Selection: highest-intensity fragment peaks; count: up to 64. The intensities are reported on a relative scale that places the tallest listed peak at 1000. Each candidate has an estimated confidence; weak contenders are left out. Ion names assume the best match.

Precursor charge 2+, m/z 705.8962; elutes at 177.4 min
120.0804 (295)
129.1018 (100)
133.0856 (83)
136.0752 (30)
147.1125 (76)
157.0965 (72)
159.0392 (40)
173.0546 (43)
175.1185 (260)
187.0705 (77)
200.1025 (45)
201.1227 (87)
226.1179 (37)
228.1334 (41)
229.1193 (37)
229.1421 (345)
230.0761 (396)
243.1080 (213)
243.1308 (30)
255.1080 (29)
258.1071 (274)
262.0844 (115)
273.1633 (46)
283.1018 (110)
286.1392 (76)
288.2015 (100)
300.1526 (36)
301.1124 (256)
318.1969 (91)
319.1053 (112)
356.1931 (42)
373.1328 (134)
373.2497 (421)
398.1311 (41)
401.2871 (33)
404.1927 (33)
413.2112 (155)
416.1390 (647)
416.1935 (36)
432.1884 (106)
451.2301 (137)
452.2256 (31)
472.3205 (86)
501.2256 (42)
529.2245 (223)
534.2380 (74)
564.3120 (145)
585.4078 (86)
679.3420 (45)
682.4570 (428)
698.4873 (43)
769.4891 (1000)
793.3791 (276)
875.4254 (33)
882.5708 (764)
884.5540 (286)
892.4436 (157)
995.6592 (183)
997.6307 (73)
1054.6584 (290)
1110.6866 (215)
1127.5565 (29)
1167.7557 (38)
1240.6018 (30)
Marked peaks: 175.1185: y1+ +R; 288.2015: y2+ +L; 401.2871: y3+ +L; 472.3205: y4+ +A; 585.4078: y5+ +L; 682.4570: y6+ +P; 769.4891: y7+ +S; 882.5708: y8+ +L; 995.6592: y9+ +L; 1110.6866: y10+ +D; 159.0392: b1+ +[+43.0058]-D; 230.0761: b2+ +A; 301.1124: b3+ +A; 416.1390: b4+ +D; 529.2245: b5+ +L; 283.1018: b3-H2O+; 398.1311: b4-H2O+; 501.2256: a5+; 187.0705: int AD; 201.1227: int LS; 229.1193: int DL; 258.1071: int AAD; 300.1526: int ADL
Match: [+43.0058]-DAADLLSPLALLR
How sure: very high
Elemental formula: C62H107N17O20
Calculated mass: 1409.7878 Da
Intensity explained: 55%
Observed mass: 1409.778 Da

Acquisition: This sample is of Homo sapiens origin. Sample details: run type: fraction series; strain: HEK293; material: cells; dose: 1 mg peptide; fraction: 01. Protein cleavage by trypsin. The experiment used HCD for fragmentation.